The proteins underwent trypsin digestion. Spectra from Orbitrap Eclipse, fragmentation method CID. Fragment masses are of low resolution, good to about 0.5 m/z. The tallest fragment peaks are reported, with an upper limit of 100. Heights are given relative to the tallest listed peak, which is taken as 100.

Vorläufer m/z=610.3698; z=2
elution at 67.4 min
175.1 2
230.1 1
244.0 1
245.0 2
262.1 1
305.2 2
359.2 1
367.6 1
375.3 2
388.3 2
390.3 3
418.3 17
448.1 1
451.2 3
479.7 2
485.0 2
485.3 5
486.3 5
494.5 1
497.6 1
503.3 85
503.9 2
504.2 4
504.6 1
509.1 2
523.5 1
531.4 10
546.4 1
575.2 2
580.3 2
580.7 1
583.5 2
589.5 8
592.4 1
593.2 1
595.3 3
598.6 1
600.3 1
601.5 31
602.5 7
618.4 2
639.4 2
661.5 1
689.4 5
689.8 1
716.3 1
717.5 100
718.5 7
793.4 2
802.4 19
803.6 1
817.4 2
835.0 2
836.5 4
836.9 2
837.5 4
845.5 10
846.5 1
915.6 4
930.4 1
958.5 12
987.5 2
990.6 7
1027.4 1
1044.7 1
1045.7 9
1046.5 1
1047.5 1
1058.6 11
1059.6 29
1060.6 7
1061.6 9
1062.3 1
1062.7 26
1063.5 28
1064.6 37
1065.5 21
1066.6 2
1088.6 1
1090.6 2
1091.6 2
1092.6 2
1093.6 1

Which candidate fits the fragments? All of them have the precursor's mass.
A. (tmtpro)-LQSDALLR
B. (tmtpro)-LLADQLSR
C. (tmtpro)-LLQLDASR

Which one? B, (tmtpro)-LLADQLSR. b and y ions matched in the spectrum: 5 for A, 14 for B and 9 for C.

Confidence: confident
Peak labels: 390.3 = a1, 418.3 = b1, 485.3 = y4-H2O, 503.3 = y4, 531.4 = b2, 601.5 = p-H2O 2+, 618.4 = y5, 689.4 = y6, 717.5 = b4, 718.5 = b4 13C, 802.4 = y7, 803.6 = y7 13C, 845.5 = b5, 846.5 = b5 13C, 958.5 = b6, 1045.7 = b7, 1046.5 = b7 13C